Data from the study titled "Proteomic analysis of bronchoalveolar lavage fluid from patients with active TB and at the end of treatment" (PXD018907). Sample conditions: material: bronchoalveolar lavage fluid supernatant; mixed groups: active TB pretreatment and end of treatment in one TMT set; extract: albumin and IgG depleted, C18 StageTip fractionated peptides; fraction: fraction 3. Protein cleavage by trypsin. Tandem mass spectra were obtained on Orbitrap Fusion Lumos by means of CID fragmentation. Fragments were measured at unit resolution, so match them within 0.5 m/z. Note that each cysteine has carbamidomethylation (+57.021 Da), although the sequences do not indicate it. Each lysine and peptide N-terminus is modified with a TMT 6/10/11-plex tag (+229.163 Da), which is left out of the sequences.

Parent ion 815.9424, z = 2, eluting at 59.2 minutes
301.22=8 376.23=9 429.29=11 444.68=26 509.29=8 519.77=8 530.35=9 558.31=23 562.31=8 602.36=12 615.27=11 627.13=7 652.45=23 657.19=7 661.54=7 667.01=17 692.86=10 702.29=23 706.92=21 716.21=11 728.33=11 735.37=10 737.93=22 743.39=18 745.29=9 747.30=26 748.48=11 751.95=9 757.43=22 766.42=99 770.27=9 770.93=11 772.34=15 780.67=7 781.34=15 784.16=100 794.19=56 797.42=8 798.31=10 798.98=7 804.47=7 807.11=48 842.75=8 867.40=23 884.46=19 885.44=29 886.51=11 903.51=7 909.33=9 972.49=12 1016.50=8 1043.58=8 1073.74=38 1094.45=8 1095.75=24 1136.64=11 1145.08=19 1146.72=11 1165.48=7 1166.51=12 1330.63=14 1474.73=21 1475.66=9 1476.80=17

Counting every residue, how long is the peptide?
It has 13 residues.

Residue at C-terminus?
Valine, V.

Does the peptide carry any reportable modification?
No reportable modification.

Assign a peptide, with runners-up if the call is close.
AQEGLRPGTLCTV
Confidence: firm, 99%

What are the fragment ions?
precursor-18^2+	807.11
y10	1073.74
y8-18	885.44
y7	747.30
b6-17	867.40
b3	558.31
b12^2+	757.43
b11^2+	706.92
b6	884.46
y12	1330.63
b5	728.33
b4	615.27
y7 isotope	748.48
y8-18 isotope	886.51
b2	429.29
a3	530.35
b1	301.22
y9	1016.50
b8^2+	519.77
y8	903.51